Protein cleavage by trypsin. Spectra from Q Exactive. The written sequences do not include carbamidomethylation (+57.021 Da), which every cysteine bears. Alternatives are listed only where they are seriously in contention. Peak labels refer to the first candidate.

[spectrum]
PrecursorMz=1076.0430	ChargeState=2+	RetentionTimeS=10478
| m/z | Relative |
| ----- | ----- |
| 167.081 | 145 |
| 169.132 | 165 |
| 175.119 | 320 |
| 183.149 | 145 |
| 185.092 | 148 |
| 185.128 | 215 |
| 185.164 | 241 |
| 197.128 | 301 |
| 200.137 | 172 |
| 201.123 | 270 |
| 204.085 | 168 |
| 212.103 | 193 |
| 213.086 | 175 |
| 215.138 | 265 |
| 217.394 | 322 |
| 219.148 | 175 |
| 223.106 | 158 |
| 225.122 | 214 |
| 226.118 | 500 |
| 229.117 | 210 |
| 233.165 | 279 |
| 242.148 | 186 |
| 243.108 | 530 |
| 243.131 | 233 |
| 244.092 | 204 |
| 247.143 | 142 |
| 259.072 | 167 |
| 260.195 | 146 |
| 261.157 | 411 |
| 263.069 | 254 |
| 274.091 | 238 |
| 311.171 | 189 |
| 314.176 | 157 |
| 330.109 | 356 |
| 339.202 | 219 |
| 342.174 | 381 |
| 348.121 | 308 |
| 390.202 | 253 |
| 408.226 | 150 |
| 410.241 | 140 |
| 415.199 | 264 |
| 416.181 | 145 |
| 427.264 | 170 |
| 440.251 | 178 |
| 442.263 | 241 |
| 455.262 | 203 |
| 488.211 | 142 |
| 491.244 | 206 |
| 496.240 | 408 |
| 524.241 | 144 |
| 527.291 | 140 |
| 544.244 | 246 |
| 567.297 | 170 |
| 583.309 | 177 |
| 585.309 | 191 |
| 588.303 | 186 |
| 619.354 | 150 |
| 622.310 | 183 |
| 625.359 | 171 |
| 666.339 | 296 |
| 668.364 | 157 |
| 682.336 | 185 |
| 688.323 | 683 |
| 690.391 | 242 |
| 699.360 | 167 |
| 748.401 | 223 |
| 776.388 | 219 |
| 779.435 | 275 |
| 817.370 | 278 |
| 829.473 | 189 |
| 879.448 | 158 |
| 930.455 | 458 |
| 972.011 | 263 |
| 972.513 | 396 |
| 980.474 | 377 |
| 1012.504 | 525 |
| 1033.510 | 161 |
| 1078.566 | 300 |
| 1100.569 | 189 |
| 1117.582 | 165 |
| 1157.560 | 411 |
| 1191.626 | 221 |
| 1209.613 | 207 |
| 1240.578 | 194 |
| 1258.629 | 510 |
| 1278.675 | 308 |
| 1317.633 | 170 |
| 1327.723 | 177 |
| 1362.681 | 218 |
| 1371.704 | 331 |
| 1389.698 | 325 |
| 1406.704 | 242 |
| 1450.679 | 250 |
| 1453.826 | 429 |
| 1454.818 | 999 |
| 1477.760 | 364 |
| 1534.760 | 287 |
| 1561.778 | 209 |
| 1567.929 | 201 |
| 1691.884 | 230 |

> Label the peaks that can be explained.
mz,ion
175.119,y1+
233.165,a2+
261.157,b2+
390.202,b3+
688.323,y6+
817.370,y7+
930.455,y8+
1100.569,y10+
1157.560,y11+
1258.629,y12+
1371.704,y13+
1534.760,y14+

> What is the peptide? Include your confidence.
#1 FLEVQYLTGGLIEPETEGR (90%)

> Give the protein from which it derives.
Plectin isoform X1 (plecb, A0A8M9PDC8), residues 5764 to 5782.

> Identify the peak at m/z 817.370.
The annotation at m/z 817.370 is y7+, which stands for the last 7 residues (EPETEGR), charge 1+.

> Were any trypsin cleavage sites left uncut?
Missed sites: 0.

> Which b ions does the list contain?
b2 and b3.